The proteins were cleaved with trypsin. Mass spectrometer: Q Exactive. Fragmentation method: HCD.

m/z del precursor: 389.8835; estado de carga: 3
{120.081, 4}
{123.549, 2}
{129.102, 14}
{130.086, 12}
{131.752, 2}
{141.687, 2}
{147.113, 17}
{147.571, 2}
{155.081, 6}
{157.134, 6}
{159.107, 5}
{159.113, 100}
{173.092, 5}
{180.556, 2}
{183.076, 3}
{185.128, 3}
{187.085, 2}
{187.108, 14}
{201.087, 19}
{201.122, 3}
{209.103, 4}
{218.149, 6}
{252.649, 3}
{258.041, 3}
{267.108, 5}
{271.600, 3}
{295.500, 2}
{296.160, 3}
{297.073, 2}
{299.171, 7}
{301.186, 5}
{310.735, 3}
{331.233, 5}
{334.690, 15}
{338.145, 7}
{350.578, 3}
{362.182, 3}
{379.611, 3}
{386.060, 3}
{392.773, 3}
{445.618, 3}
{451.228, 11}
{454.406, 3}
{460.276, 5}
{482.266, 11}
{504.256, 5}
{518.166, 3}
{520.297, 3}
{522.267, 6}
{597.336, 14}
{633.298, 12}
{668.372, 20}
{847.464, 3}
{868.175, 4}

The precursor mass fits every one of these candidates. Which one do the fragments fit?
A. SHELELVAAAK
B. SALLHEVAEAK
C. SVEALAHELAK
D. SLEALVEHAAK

C - SVEALAHELAK.

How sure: 99%
Fragment matches:
y1-18 129.102
y1-17 130.086
y1 147.113
int(AL-28) 157.134
a2 159.113
int(EA-28) 173.092
int(EA-18) 183.076
int(AL) 185.128
b2 187.108
int(EA) 201.087
y2-17 201.122
int(AH) 209.103
y2 218.149
int(HE) 267.108
y5(2+) 299.171
y3 331.233
y6(2+) 334.690
int(AHE) 338.145
int(LAHE) 451.228
y4 460.276
y5 597.336
y6 668.372